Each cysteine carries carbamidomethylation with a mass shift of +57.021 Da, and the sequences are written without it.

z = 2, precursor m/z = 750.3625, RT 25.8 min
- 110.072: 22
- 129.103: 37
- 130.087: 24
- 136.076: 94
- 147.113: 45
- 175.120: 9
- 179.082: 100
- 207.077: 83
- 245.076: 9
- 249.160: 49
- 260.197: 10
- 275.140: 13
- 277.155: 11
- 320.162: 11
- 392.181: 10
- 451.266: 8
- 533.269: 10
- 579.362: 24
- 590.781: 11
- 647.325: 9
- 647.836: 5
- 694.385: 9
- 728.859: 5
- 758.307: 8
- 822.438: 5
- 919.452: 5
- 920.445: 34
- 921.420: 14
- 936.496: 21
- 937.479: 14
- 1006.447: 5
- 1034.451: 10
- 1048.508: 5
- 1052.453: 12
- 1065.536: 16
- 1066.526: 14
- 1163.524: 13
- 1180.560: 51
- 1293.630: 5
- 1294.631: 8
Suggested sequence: (+43.01)-YIDENQDRYIK (0.99)
Theoretical neutral mass: 1498.7052 Da | Mass error: +3.5 ppm | Intensity explained: 78% | Backbone bonds with an ion: 9 of 10 | From protein: Cytosolic non-specific dipeptidase (CNDP2, Q96KP4) | Protein positions: 10-20
Peak identities: y1 147.11, y2 260.20, y4 579.36, y5 694.39, y6 822.44, y7 936.50, y8 1065.54, y8(2+) 533.27, y9 1180.56, y9(2+) 590.78, y10 1293.63, y10(2+) 647.33, b1 207.08, b2 320.16, y1-18 129.10, y1-17 130.09, y7-17 919.45, y8-17 1048.51, y9-17 1163.52, a1 179.08, internal DE 245.08, internal YI-28 249.16, internal YI 277.16, imm Y 136.08, y10 M+1 1294.63

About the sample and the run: The specimen is from Homo sapiens. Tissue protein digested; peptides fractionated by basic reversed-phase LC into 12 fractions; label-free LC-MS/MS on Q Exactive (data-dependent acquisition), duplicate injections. Conditions of this sample: material: lung tissue; clinical group: lung squamous cell carcinoma tumor; method: label-free LC-MS/MS, Q Exactive, basic reversed-phase fractionation; fraction: bRPLC fraction 03. The enzyme used for digestion was trypsin. Dissociation method: HCD.